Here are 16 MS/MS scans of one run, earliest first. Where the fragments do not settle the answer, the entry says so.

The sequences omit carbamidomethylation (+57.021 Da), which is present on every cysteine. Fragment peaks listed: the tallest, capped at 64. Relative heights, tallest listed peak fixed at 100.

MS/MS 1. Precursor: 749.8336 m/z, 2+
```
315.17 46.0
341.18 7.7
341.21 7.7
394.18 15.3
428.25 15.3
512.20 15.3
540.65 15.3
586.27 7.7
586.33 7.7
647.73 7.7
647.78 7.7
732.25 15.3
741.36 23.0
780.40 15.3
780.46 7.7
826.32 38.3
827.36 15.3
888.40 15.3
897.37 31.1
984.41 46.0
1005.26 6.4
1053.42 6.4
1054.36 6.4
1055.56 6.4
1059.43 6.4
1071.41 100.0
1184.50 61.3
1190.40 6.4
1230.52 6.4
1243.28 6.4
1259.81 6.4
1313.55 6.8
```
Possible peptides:
  SVQLSSANASCCSK [0.90]
Mods: only the fixed ones; Bonds covered: 6 of 13; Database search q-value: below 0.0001; Precursor neutral mass: 1497.653 Da; Stretches of unproven order: S1-Q3, N8-C11, C12-K14
Matched peaks: 315.17 = b3; 394.18 = y3; 428.25 = b4; 647.78 = y12-18(2+); 826.32 = y7; 897.37 = y8; 984.41 = y9; 1053.42 = y10-18; 1071.41 = y10; 1184.50 = y11

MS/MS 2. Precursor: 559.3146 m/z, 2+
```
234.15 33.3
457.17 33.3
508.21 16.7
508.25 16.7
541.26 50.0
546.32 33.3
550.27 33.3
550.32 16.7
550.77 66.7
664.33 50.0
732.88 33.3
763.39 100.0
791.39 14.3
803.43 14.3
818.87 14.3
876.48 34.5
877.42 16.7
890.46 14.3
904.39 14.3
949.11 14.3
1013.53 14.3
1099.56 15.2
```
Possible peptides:
  QILVNSASASK [0.90]
Mods: none; Bonds covered: 4 of 10; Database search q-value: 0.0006; Precursor neutral mass: 1116.615 Da; Stretches of unproven order: Q1-I2, S6-K11
Matched peaks: 550.27 = y6; 550.32 = precursor-18(2+); 664.33 = y7; 763.39 = y8; 876.48 = y9

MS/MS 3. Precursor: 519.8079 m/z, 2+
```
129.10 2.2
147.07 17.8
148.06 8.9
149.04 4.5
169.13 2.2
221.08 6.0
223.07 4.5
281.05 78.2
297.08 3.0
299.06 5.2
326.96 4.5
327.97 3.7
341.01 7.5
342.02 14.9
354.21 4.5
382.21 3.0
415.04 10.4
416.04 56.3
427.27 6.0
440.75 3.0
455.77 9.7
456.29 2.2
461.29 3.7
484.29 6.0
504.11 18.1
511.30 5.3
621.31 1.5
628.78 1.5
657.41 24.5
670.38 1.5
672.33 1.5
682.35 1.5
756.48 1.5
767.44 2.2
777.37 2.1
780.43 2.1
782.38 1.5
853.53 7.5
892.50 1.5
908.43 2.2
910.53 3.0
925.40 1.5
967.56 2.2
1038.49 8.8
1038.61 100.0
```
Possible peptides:
  AGGPVPVWKK [0.99]
Mods: none; Bonds covered: 7 of 9; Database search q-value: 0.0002; Precursor neutral mass: 1037.601 Da; Stretches of unproven order: P6-V7, W8-K9
Matched peaks: 354.21 = a5; 382.21 = b5; 427.27 = y7(2+); 455.77 = y8(2+); 461.29 = y3; 484.29 = y9(2+); 511.30 = precursor-17(2+); 657.41 = y5; 756.48 = y6; 853.53 = y7; 892.50 = b9; 910.53 = y8; 967.56 = y9; 1038.61 = precursor

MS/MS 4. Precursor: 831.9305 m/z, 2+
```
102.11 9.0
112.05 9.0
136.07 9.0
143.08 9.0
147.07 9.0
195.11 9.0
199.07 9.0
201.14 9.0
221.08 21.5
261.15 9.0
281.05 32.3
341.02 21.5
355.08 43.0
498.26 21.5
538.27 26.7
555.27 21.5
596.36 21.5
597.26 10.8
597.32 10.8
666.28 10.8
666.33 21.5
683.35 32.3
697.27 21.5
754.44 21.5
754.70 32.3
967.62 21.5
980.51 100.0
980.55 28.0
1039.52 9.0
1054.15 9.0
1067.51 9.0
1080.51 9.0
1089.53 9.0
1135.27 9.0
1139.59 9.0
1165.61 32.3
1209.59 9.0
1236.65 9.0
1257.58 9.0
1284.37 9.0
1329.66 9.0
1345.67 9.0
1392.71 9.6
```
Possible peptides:
  AAQNLGQPESAPAGPVR [0.90]
Mods: none; Bonds covered: 5 of 16; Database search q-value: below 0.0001; Precursor neutral mass: 1661.846 Da; Stretches of unproven order: N4-L5, G6-Q7, P8-A11, P12-R17
Matched peaks: 143.08 = b2; 498.26 = b5; 980.51 = y10; 1067.51 = b11; 1392.71 = y14

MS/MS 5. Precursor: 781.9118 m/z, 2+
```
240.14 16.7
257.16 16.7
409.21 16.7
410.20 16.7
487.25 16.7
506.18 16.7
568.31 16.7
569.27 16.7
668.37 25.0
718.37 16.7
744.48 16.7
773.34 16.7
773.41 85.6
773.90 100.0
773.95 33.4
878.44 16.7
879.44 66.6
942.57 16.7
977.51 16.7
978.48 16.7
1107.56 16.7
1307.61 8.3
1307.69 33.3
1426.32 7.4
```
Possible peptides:
  QKTVEVGAQNVFDK [0.90]
Mods: none; Bonds covered: 4 of 13; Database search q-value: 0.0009; Precursor neutral mass: 1561.809 Da; Stretches of unproven order: Q1-K2, T3-E5, G7-V11, F12-K14
Matched peaks: 240.14 = b2-17; 257.16 = b2; 409.21 = y3; 568.31 = b5-18; 668.37 = b6-17; 773.41 = precursor-17(2+); 878.44 = y8; 977.51 = y9

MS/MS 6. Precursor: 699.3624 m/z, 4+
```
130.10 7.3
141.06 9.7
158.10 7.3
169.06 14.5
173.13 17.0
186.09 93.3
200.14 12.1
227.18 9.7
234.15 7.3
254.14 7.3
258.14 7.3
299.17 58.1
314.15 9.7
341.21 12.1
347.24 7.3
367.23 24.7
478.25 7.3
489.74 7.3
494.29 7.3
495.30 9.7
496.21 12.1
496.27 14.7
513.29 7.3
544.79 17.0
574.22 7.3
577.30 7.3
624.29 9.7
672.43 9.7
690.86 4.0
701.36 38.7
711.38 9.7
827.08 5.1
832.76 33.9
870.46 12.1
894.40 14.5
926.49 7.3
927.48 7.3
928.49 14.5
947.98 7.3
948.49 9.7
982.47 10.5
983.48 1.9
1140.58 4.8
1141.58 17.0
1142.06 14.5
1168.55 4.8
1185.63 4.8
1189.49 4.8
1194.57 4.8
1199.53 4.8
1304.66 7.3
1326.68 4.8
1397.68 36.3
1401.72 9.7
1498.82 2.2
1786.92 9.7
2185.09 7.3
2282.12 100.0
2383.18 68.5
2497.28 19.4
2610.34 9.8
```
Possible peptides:
  ANILTPGPEDKSAVPTDAEHEKFLSK [0.90]
Mods: none; Bonds covered: 12 of 25; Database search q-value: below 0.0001; Precursor neutral mass: 2793.420 Da; Stretches of unproven order: A1-N2, G7-D10, K11-V14, T16-D17, A18-K22, S25-K26
Matched peaks: 169.06 = b2-17; 186.09 = b2; 227.18 = int(IL); 234.15 = y2; 299.17 = b3; 347.24 = y3; 494.29 = y4; 495.30 = b5-18; 496.21 = int(PGPED); 496.27 = b5-17; 513.29 = b5; 544.79 = y9(2+); 701.36 = y12(2+); 832.76 = y23(3+); 870.46 = y24(3+); 1141.58 = y21(2+); 1142.06 = b22-18(2+); 1304.66 = y11; 1401.72 = y12; 1786.92 = y16; 2185.09 = y20; 2282.12 = y21; 2383.18 = y22

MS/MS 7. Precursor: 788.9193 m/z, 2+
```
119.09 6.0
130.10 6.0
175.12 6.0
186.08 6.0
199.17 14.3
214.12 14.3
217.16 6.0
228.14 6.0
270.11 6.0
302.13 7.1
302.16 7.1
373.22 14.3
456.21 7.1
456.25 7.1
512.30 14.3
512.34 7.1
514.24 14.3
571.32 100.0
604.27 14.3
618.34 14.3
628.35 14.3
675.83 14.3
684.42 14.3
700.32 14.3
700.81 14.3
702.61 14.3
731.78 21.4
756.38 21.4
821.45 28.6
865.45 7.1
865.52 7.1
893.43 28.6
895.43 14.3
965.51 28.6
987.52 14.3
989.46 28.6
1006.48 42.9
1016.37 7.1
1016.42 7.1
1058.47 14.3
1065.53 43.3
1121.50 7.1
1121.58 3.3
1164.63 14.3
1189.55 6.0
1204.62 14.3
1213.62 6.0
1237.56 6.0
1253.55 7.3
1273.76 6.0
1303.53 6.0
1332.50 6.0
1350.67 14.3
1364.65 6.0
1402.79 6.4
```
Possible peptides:
  LLDAVDEHIPTPTR [0.90]
Mods: none; Bonds covered: 6 of 13; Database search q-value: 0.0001; Precursor neutral mass: 1575.824 Da; Stretches of unproven order: D3-V5, D6-E7, P10-T11, P12-R14
Matched peaks: 373.22 = y3; 456.25 = y4-18; 512.30 = b5; 571.32 = y5; 675.83 = y12(2+); 756.38 = b7; 821.45 = y7; 893.43 = b8; 1065.53 = y9; 1204.62 = b11; 1350.67 = y12

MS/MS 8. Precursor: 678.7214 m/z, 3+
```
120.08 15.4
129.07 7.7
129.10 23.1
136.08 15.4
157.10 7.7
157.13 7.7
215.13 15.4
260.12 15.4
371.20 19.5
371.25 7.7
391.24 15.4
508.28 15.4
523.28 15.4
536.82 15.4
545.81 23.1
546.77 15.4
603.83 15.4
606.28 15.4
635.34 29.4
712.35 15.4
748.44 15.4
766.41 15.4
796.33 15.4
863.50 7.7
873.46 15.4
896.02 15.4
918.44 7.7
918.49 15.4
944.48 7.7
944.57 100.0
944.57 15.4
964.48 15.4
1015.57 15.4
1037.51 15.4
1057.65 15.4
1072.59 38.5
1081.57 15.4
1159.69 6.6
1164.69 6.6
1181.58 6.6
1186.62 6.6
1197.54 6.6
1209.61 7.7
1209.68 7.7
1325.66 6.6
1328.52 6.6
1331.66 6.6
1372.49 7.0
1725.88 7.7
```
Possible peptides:
  KDPHNSIGKIPVLPISYR [0.90]
Mods: none; Bonds covered: 4 of 17; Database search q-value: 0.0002; Precursor neutral mass: 2033.142 Da; Stretches of unproven order: K1-D2, P3-K9, P11-V12, L13-R18
Matched peaks: 136.08 = Imm-Y; 545.81 = b10(2+); 748.44 = y6; 896.02 = y16(2+); 944.57 = y8; 1057.65 = y9; 1072.59 = b10-18

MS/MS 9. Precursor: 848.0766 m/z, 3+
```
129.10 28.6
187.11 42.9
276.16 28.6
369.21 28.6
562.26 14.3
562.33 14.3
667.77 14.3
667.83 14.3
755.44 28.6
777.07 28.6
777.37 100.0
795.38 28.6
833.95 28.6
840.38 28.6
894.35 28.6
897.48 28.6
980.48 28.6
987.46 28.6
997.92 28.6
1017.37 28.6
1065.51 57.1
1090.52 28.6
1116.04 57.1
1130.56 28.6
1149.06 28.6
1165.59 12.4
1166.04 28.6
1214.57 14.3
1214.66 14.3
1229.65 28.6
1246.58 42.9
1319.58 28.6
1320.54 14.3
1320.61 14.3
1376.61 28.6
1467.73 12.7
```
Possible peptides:
  DVPTGLLLYGHGDGGGGPTEEMIEK [0.90]
Mods: none; Bonds covered: 7 of 24; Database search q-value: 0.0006; Precursor neutral mass: 2541.208 Da; Stretches of unproven order: D1-P3, G5-L6, L7-H11, D13-G15, G16-I23, E24-K25
Matched peaks: 187.11 = a2; 276.16 = y2; 980.48 = y19(2+); 1065.51 = y21(2+); 1090.52 = y10; 1116.04 = y22(2+); 1319.58 = y13; 1376.61 = y14

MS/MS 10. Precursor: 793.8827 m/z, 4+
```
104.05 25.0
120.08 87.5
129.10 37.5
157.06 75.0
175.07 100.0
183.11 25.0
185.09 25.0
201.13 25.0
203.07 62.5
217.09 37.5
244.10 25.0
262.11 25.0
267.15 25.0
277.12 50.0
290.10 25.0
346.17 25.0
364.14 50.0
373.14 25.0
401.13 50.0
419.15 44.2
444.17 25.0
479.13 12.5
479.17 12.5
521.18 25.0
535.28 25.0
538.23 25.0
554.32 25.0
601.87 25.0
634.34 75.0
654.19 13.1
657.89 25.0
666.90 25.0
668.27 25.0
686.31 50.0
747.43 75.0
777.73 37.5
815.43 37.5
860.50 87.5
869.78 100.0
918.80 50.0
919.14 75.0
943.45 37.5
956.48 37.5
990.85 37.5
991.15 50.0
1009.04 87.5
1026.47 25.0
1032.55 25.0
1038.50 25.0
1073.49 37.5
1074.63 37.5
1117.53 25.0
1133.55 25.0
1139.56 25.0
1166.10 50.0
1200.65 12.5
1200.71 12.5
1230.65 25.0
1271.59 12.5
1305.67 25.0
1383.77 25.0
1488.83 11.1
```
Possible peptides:
  SDSEFFENAEPEKSEDEKTLLIVVSSDK [0.90]
Mods: none; Bonds covered: 11 of 27; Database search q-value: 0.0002; Precursor neutral mass: 3171.502 Da; Stretches of unproven order: S1-S3, F6-E7, N8-E10, P11-E17, T19-L20, V24-K28
Matched peaks: 120.08 = Imm-F; 175.07 = a2; 262.11 = a3; 277.12 = int(EF); 290.10 = b3; 401.13 = b4-18; 535.28 = y5; 538.23 = int(FFEN); 601.87 = y11(2+); 634.34 = y6; 747.43 = y7; 777.73 = y21(3+); 860.50 = y8; 869.78 = y23(3+); 918.80 = y24(3+); 1009.04 = y18(2+); 1074.63 = y10; 1166.10 = y21(2+)

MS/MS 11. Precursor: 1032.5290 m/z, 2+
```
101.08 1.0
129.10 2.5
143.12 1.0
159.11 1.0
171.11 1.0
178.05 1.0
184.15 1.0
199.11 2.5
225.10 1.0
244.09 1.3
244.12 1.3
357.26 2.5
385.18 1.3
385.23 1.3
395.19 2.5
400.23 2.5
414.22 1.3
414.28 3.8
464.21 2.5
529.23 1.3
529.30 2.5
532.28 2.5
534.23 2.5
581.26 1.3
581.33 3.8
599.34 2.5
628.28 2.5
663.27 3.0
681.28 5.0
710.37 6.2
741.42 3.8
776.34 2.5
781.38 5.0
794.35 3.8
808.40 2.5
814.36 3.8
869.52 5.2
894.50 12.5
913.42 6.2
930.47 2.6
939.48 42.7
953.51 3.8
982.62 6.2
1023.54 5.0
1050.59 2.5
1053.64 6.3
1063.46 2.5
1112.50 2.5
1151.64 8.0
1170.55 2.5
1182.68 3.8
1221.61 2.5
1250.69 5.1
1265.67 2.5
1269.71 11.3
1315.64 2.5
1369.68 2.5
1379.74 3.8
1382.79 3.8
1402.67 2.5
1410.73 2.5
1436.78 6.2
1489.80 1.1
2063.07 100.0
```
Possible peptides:
  VSPTDQGEVTGVLAELGYTK [0.90]
Mods: none; Bonds covered: 9 of 19; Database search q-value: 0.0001; Precursor neutral mass: 2063.043 Da; Stretches of unproven order: V1-S2, P3-Q6, G11-V12, L13-A14, L16-K20
Matched peaks: 159.11 = a2; 581.33 = y5; 710.37 = y6; 814.36 = b8; 894.50 = y8; 913.42 = b9; 930.47 = y18-18(2+); 939.48 = y18(2+); 1023.54 = precursor-18(2+); 1050.59 = y10; 1151.64 = y11; 1170.55 = b12; 1250.69 = y12; 1379.74 = y13; 1436.78 = y14

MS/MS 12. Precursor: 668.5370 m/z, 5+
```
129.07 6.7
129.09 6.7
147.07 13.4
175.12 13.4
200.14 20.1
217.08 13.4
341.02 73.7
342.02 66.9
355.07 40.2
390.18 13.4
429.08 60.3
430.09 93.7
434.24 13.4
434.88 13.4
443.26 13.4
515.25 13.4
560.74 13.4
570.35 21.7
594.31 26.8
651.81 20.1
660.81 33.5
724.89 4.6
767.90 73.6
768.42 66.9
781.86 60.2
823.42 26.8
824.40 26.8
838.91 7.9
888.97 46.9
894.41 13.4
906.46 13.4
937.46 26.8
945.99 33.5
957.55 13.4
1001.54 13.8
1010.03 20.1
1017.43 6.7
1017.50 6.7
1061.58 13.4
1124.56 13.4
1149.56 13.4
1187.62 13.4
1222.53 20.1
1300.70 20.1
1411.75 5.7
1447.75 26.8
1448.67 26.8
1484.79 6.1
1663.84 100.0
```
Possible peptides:
  RGENSKDFADTVQNLESFITEHHLQPAVR [0.90]
Mods: none; Bonds covered: 11 of 28; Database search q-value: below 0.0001; Precursor neutral mass: 3337.649 Da; Stretches of unproven order: R1-D10, T11-V12, T20-E21, H22-V28
Matched peaks: 175.12 = y1; 217.08 = int(DT); 434.24 = y11(3+); 560.74 = b10(2+); 594.31 = y10(2+); 651.81 = b12-18(2+); 660.81 = b12(2+); 767.90 = y13(2+); 781.86 = b14(2+); 823.42 = y14-18(2+); 888.97 = y15(2+); 894.41 = b16-17(2+); 945.99 = y16(2+); 957.55 = y8; 1010.03 = y17(2+); 1187.62 = y10; 1300.70 = y11; 1447.75 = y12; 1448.67 = b13; 1663.84 = y14

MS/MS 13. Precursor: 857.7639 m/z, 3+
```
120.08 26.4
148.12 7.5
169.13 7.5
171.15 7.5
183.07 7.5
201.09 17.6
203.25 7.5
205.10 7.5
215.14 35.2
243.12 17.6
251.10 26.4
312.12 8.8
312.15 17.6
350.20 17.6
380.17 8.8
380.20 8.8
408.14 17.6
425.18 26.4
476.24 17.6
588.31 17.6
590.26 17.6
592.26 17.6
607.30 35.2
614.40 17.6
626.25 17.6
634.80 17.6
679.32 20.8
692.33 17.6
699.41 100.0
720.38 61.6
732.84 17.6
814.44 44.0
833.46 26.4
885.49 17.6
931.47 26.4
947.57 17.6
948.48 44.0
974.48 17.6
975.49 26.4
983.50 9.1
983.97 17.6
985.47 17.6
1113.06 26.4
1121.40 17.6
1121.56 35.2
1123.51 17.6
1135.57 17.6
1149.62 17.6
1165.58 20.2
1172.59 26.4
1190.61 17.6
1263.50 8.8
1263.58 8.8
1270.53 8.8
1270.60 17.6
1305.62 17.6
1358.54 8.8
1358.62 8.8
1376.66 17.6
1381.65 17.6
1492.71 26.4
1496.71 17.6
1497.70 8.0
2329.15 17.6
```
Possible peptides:
  ELSYLQNHPLADEIDILMNQSK [0.99]
Mods: none; Bonds covered: 11 of 21; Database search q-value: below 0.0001; Precursor neutral mass: 2570.270 Da; Stretches of unproven order: E1-L2, Y4-L5, Q6-H8, P9-L10, E13-I14, L17-M18, N19-K22
Matched peaks: 215.14 = a2; 312.15 = b3-18; 380.17 = int(QNH); 476.24 = y4; 588.31 = b5-18; 590.26 = y5-17; 720.38 = y6; 833.46 = y7; 931.47 = y8-17; 948.48 = y8; 974.48 = b17-17(2+); 983.50 = y17(2+); 985.47 = b8; 1113.06 = y19-17(2+); 1121.56 = y19(2+); 1172.59 = y10-18; 1190.61 = y10; 1305.62 = y11; 1376.66 = y12; 1492.71 = b13-18; 2329.15 = y20

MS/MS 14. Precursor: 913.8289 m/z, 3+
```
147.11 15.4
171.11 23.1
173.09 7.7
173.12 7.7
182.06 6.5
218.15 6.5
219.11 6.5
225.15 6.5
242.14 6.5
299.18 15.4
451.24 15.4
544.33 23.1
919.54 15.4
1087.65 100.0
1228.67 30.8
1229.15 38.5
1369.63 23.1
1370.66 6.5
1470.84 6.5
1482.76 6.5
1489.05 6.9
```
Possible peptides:
  AVIGAVVDVHYEDGNLPAIFNALTLK [0.60]
Precursor neutral mass: 2738.465 Da
Matched peaks: 147.11 = y1; 171.11 = b2; 544.33 = y10(2+); 1087.65 = y10; 1228.67 = y23(2+)

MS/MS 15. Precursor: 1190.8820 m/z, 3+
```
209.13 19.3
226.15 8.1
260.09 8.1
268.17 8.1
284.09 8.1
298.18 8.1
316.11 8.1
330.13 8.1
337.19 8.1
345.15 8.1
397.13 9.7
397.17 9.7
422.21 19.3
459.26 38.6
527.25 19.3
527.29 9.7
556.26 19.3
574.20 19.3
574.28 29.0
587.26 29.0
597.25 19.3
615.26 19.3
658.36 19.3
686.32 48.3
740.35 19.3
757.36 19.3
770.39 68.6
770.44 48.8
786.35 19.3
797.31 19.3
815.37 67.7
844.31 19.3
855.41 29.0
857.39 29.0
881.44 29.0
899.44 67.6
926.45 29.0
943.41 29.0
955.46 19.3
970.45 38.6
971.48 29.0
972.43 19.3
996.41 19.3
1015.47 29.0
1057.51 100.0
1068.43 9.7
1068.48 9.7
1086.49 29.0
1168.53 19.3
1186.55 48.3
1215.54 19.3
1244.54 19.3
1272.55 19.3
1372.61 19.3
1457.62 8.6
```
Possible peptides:
  SAADLEVEAEAEGAADAVAGLEEDAESAEPVDNTPK [0.90]
Mods: none; Bonds covered: 15 of 35; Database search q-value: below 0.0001; Precursor neutral mass: 3569.624 Da; Stretches of unproven order: S1-D4, L5-E6, A9-E10, A14-E23, D24-A25, S27-A28, P30-V31, N33-K36
Matched peaks: 316.11 = int(EDA); 330.13 = int(EAE); 345.15 = b4; 459.26 = y4; 527.25 = int(PVDNT); 556.26 = y5-18; 574.28 = y5; 587.26 = b6; 686.32 = b7; 770.39 = y7; 815.37 = b8; 881.44 = y8-18; 899.44 = y8; 1015.47 = b10; 1057.51 = y10; 1068.48 = b11-18; 1086.49 = b11; 1168.53 = y11-18; 1186.55 = y11; 1215.54 = b12; 1272.55 = b13; 1372.61 = y13

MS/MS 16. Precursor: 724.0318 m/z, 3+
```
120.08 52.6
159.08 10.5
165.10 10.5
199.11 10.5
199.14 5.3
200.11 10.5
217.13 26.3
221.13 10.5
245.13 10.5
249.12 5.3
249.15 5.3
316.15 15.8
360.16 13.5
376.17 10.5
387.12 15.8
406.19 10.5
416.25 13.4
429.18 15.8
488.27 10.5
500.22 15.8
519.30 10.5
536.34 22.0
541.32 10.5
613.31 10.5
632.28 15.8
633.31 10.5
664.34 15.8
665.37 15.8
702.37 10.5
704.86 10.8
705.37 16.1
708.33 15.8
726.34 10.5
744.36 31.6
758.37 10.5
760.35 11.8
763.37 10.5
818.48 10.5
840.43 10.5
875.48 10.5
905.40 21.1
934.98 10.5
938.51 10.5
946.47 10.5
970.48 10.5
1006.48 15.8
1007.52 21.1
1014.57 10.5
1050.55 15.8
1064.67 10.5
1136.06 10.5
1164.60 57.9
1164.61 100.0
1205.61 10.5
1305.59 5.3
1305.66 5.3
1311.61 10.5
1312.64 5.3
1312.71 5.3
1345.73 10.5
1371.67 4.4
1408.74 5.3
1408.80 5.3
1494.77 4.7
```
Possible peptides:
  MLDSITTPFPECIEYLLK [0.90]
Mods: only the fixed ones; Bonds covered: 6 of 17; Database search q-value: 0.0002; Precursor neutral mass: 2169.074 Da; Stretches of unproven order: M1-L2, S4-T7, P8-F9, P10-E11, C12-E14, Y15-K18
Matched peaks: 120.08 = Imm-F; 217.13 = a2; 245.13 = b2; 360.16 = b3; 429.18 = b4-18; 536.34 = y4; 704.86 = y11(2+); 744.36 = b7-18; 938.51 = y7; 1006.48 = b9; 1164.60 = y9; 1408.74 = y11

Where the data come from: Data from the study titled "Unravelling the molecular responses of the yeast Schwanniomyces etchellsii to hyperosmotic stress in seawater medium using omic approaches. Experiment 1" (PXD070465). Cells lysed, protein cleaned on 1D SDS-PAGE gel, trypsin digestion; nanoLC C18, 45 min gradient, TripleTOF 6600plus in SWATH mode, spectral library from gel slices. Sample details: organism: Schwanniomyces etchellsii; strain: CECT 11406; material: yeast cells. The protein sample was treated with trypsin for digestion. Spectra from TripleTOF 6600+.